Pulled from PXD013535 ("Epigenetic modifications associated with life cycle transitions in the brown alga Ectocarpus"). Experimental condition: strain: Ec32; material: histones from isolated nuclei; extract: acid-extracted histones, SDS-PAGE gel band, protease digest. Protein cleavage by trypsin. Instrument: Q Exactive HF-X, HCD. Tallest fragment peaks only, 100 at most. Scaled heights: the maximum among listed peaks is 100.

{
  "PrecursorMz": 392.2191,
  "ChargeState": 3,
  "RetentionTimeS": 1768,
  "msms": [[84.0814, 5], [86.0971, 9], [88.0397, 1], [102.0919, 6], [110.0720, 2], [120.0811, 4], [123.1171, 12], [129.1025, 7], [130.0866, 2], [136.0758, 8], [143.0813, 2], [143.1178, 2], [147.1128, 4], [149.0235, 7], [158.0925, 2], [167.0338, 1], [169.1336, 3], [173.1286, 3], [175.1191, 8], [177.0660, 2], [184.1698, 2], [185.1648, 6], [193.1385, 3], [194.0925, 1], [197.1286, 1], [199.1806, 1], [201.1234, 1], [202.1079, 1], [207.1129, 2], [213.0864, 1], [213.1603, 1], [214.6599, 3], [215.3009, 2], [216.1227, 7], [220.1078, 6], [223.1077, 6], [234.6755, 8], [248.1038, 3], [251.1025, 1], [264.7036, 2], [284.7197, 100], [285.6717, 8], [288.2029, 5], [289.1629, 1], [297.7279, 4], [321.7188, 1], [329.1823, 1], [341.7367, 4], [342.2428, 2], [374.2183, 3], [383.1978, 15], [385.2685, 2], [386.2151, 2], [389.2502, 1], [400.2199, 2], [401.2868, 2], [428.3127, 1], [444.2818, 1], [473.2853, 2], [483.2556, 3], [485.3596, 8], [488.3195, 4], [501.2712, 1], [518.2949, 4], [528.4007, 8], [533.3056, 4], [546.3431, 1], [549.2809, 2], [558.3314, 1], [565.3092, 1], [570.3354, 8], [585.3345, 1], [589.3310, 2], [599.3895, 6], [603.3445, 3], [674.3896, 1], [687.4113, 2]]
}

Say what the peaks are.
84.0814 (imm K-NH3), 86.0971 (imm L/I), 88.0397 (imm D), 158.0925 (y1-NH3), 175.1191 (y1), 288.2029 (y2), 329.1823 (b3), 386.2151 (parent-H2O+++), 400.2199 (b4), 401.2868 (y3), 483.2556 (b5-H2O), 488.3195 (y4), 501.2712 (b5), 585.3345 (y5-H2O), 603.3445 (y5), 674.3896 (y6)

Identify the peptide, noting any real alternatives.
KAEATADSLIR
Confidence in the match: very high

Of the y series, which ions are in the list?
y1, y2, y3, y4, y5 and y6.